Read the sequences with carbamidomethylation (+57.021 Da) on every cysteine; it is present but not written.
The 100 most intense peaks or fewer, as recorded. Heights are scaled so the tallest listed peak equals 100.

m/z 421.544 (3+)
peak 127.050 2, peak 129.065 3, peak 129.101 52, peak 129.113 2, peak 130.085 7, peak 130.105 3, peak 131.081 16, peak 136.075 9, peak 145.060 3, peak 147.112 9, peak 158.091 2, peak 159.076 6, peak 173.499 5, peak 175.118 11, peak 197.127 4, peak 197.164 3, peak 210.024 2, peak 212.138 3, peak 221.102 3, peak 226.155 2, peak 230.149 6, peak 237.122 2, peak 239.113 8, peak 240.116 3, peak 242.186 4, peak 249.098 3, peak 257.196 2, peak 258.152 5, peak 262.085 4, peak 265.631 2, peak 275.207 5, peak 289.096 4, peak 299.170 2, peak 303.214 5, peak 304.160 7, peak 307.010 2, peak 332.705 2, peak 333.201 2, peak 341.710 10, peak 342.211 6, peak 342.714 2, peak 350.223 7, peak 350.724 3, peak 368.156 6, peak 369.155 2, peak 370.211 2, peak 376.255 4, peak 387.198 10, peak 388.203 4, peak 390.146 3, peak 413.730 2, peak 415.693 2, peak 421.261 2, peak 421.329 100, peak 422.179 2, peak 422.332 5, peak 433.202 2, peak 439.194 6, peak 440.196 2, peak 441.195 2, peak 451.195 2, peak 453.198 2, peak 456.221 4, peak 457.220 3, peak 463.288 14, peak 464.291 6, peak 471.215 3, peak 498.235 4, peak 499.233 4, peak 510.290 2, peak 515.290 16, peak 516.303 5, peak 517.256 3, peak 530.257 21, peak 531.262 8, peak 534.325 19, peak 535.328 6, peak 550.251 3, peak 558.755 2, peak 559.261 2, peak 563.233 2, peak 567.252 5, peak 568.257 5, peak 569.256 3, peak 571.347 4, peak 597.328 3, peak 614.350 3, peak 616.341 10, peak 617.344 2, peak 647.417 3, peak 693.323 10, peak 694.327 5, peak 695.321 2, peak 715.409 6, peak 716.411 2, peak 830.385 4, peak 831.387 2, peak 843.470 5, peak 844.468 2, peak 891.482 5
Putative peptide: SATCQVTPDRK (0.99)
Elemental formula: C50H87N17O19S
Calculated mass: 1261.6085 Da
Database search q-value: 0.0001
From protein: Stabilin-1 (Stab1, Q8R4Y4)
Organism: Mus musculus
Annotated peaks:
147.11,y1
303.21,y2
515.29,y4
258.15,y4(2+)
616.34,y5
715.41,y6
843.47,y7
159.08,b2
558.76,b10(2+)
129.10,y1-H2O
130.09,y1-NH3
413.73,y7-NH3(2+)
550.25,b10-NH3(2+)
131.08,a2
390.15,internal TCQ
129.11,immonium R
130.11,y1-H2O isotope
559.26,b10(2+) isotope
617.34,y5 isotope
716.41,y6 isotope
844.47,y7 isotope
Probable co-eluting peptide: THEAQIQEM[Oxidation]R [z=3] - y1 175.12, b2 239.11, b3 368.16, b4 439.19, y3 451.20, b5 567.25

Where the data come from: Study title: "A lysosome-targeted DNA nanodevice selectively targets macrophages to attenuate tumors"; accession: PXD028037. The sample derives from Mus musculus. The enzyme used for digestion was trypsin. Instrument: Orbitrap Fusion Lumos (fragmentation by HCD).